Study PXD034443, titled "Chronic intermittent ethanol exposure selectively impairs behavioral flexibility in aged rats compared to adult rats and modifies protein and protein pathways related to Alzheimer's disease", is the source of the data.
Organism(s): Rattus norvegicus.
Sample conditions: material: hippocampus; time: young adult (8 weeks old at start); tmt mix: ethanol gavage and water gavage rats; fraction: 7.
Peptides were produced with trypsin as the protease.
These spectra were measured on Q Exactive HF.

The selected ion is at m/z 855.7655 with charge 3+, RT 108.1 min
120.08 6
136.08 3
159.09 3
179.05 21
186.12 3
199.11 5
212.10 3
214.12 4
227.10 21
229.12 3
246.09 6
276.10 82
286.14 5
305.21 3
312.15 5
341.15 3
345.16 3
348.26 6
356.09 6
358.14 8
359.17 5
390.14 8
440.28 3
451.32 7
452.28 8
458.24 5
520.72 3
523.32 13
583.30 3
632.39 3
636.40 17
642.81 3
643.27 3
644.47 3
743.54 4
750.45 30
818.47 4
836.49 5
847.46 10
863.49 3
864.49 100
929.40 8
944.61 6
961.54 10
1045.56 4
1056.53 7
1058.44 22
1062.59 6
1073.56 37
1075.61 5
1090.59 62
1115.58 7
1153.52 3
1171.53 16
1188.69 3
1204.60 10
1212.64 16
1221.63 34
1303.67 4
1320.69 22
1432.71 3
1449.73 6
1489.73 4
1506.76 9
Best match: [TMTpro]-FALNNPEMVEGLVLMNVNPC[Carbamidomethyl], almost certain
PTMs: a TMTpro tag on the N-terminus and carbamidomethylation on C20
Elemental formula: C106[13C]7H182N26[15N]2O33S3
Calculated mass: 2564.2762 Da
Error: -0.6 ppm
Explained intensity: 79%
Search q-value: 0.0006
Precursor neutral mass: 2564.275 Da
Cleavage: one end was not made by the enzyme
Residues the ladder does not order: L12-V17
Annotation: 179.05: y1 | 276.10: y2 | 390.14: y3 | 452.28: b1 | 523.32: b2 | 636.40: b3 | 750.45: b4 | 864.49: b5 | 961.54: b6 | 1090.59: b7 | 1221.63: b8 | 1320.69: b9 | 1449.73: b10 | 1506.76: b11 | 847.46: b5-17 | 1073.56: b7-17 | 1204.60: b8-17 | 1303.67: b9-17 | 1432.71: b10-17 | 1489.73: b11-17 | 836.49: a5 | 1062.59: a7 | 186.12: int(NV-28) | 199.11: int(PE-28) | 212.10: int(NP) | 214.12: int(NV) | 227.10: int(PE) | 229.12: int(VE) | 246.09: int(MN) | 286.14: int(VEG) | 341.15: int(NPE) | 345.16: int(MNV) | 358.14: int(PEM) | 359.17: int(LMN) | 458.24: int(VLMN) | 643.27: int(PEMVEG) | 120.08: Imm-F | 305.21: intact tag